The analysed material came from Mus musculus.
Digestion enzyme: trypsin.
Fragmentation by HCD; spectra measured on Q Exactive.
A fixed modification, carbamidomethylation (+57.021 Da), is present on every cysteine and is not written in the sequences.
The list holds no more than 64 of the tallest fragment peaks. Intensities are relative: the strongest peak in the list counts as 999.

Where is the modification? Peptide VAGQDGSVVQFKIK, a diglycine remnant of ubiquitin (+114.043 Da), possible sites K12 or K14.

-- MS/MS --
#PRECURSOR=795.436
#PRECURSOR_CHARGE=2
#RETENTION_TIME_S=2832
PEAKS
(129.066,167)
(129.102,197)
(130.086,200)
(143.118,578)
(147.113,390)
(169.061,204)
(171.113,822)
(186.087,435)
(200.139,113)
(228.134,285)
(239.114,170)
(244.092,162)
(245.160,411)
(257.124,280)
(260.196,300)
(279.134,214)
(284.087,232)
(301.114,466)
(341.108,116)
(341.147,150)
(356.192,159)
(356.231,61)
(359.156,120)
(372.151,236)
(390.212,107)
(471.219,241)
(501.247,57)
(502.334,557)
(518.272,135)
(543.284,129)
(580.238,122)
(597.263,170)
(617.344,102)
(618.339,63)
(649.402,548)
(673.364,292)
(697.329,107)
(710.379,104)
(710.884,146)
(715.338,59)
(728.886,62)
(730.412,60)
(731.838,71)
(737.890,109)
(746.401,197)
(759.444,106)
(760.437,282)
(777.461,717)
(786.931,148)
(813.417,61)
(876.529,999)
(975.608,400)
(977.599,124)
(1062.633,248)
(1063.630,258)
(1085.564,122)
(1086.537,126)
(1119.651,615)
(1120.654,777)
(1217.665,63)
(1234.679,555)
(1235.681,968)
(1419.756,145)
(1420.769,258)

So it is K12: VAGQDGSVVQFK(+114.04)IK. Placement on K12 fits y1 at 147.113 and y2 at 260.196; placement on K14 does not.

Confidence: firm, 99%
Fragment assignments:
- 129.066: int. AG
- 129.102: y1-H2O
- 130.086: y1-NH3
- 143.118: a2
- 147.113: y1
- 171.113: b2
- 186.087: int. GQ
- 200.139: a3
- 228.134: b3
- 244.092: int. QD
- 257.124: int. AGQ
- 260.196: y2
- 301.114: int. GQD
- 356.192: b4
- 356.231: int. K(+114.04)I
- 359.156: int. DGSV
- 372.151: int. AGQD
- 390.212: int. FK(+114.04)
- 471.219: b5
- 502.334: y3
- 518.272: int. QFK(+114.04)
- 597.263: b7-H2O
- 617.344: int. VQFK(+114.04)
- 649.402: y4
- 673.364: y11-NH3++
- 710.379: y12++
- 710.884: y12++ isotope
- 760.437: y5-NH3
- 777.461: y5
- 813.417: b9
- 876.529: y6
- 1062.633: y8
- 1063.630: y8 isotope
- 1119.651: y9
- 1120.654: y9 isotope
- 1234.679: y10
- 1419.756: y12